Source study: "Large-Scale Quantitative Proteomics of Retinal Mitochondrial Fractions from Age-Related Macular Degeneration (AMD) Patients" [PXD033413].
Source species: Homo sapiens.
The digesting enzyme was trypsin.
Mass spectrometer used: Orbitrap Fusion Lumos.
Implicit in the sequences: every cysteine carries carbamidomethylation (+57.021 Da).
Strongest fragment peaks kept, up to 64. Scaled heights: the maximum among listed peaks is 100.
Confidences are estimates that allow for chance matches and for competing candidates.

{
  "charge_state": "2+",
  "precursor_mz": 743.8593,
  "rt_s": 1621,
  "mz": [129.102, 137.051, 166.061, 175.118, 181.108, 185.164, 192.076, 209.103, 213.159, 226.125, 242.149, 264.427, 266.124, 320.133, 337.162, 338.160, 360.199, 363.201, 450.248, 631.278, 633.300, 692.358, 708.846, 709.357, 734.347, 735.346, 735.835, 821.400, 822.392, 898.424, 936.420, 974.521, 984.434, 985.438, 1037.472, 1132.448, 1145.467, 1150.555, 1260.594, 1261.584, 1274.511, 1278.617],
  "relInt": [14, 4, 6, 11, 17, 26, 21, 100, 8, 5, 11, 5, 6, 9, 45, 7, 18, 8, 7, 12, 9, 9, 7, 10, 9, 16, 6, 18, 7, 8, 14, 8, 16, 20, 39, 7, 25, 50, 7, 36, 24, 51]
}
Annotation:
175.12  y1 +R
363.20  y3 +ST
692.36  y6 +SLE
821.40  y7 +E
936.42  y8 +D
1037.47  y9 +T
1150.56  y10 +I
1278.62  y11 +Q
209.10  b2 +AH
337.16  b3 +Q
450.25  b4 +I
1260.59  y11-H2O
1261.58  y11-NH3
320.13  b3-NH3
181.11  a2
735.35  p-NH3(2+)
242.15  int(QI)
266.12  int(HQ)
Assignment: AHQITDESLESTR
Estimated probability: 0.99
PTMs: none
Chemical formula: C60H99N19O25
Calculated mass: 1485.7059 Da
Intensity explained: 62%
Protein match: Synaptosomal-associated protein 23 (SNAP23, O00161)
Organism: Homo sapiens
Neutral mass: 1485.704 Da